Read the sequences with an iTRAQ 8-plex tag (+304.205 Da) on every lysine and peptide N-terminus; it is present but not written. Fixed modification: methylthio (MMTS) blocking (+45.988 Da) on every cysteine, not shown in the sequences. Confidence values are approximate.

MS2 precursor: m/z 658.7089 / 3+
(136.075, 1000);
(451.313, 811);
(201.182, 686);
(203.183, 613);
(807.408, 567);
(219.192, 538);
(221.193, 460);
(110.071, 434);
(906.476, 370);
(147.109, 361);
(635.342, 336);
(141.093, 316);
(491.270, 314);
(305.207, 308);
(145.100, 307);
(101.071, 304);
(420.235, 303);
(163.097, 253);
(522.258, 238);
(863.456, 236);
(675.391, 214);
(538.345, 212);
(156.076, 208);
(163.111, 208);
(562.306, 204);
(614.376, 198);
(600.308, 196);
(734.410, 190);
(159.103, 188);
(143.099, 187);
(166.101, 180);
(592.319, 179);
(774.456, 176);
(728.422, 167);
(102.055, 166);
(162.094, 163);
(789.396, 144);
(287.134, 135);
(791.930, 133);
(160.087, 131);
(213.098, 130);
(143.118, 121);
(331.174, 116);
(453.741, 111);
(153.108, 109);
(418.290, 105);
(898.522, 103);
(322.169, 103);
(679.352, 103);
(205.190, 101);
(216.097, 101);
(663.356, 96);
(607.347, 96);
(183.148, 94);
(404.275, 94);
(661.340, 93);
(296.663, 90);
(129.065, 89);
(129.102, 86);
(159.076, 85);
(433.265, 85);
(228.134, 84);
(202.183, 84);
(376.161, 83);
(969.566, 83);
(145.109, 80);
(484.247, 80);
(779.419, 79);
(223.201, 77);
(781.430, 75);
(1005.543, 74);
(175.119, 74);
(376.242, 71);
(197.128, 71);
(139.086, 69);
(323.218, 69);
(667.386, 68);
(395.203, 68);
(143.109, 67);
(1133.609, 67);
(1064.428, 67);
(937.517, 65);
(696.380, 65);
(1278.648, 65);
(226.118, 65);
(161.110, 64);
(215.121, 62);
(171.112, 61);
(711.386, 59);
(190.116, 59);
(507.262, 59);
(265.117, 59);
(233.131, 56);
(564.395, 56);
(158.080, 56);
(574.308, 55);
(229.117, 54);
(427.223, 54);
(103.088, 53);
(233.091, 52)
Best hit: DATSQVVAGINYK, probability 99%
Modifications: only the fixed ones; Formula: C73[13C]14H144N22[15N]2O27; Calculated monoisotopic mass: 1973.1043 Da; Error: +0.3 ppm; Share of listed intensity explained: 32%; Bonds covered: 12 of 12; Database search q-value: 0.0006; Observed mass: 1973.105 Da; Residues whose order the peaks leave open: none
Identified fragments:
mz,ion
451.313,y1
614.376,y2
728.422,y3
898.522,y5
969.566,y6
420.235,b1
491.270,b2
592.319,b3
679.352,b4
807.408,b5
906.476,b6
1005.543,b7
1133.609,b9
711.386,y3-NH3
574.308,b3-H2O
661.340,b4-H2O
789.396,b5-H2O
779.419,a5
228.134,int(VAG)
101.071,Imm-Q
136.075,Imm-Y
305.207,whole tag

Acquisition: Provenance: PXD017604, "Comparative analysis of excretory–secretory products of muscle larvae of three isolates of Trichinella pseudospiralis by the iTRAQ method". Species: Trichinella pseudospiralis. Sample conditions: material: excretory-secretory products of muscle larvae; time: muscle larva stage; isolates mixed: USA, Australia, Russia (2 channels each). Proteins were digested with trypsin. The instrument used was Q Exactive.